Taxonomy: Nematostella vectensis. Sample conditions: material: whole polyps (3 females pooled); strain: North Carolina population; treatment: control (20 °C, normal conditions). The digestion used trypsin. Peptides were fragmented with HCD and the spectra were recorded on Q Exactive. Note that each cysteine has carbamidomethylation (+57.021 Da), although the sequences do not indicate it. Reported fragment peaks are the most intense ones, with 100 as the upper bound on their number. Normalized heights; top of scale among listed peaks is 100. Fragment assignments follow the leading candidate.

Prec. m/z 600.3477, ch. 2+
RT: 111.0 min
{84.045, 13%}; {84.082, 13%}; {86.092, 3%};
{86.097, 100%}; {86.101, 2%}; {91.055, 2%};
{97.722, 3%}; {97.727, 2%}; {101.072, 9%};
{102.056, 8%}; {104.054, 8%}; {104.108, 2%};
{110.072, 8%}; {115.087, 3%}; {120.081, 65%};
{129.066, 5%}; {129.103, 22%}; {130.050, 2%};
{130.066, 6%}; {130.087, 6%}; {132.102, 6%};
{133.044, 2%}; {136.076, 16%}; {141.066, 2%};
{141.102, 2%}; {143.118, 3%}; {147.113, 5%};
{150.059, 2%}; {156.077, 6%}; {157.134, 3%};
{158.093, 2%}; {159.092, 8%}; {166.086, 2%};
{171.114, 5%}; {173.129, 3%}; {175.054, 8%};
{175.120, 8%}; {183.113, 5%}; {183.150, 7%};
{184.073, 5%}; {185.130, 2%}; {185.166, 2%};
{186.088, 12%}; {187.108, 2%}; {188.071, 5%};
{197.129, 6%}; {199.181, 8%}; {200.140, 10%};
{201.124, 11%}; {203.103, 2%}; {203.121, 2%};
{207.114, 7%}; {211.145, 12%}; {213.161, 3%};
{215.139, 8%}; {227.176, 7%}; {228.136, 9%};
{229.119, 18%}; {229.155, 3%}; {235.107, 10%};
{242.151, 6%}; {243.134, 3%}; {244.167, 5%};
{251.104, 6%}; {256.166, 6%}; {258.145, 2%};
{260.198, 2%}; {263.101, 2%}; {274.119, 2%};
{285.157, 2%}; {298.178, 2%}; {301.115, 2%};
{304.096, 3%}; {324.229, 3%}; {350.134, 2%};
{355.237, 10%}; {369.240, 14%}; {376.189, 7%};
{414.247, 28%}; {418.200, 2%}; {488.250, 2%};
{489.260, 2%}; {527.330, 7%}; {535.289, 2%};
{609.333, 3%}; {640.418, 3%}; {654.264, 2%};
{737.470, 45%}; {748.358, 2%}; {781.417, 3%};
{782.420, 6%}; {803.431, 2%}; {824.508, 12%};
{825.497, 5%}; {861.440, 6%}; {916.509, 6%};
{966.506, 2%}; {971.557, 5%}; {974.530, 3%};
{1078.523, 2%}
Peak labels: y_1 +R at 175.120 | y_4 +PAA at 414.247 | y_5 +I at 527.330 | y_6 +L at 640.418 | y_7 +P at 737.470 | y_7++ at 369.240 | y_8 +S at 824.508 | b_2 +LD at 229.119 | b_3 +F at 376.189 | y_1-NH3 at 158.093 | y_10-NH3++ at 535.289 | a_2 at 201.124 | PL-CO internal at 183.150 | LI-CO internal at 199.181 | FS-CO internal at 207.114 | PL internal at 211.145 | LI internal at 227.176 | FS internal at 235.107 | DF internal at 263.101 | SPL internal at 298.178 | PLI internal at 324.229 | DFS internal at 350.134 | imm. L/I at 86.097 | imm. F at 120.081
Assignment: LDFSPLIPAAR
Estimated confidence: 99%
Modified residues: none | Formula: C56H90N14O15 | Calculated monoisotopic mass: 1198.6710 Da | Matched intensity: 51% | Protein match: 15-oxoprostaglandin 13-reductase (NEMVEDRAFT_v1g165928, A7S3A7) | Protein's organism: Nematostella vectensis | Neutral mass: 1198.681 Da | Cleavage: one end was not made by the enzyme | Order not shown by the fragments: L1-D2, P8-A10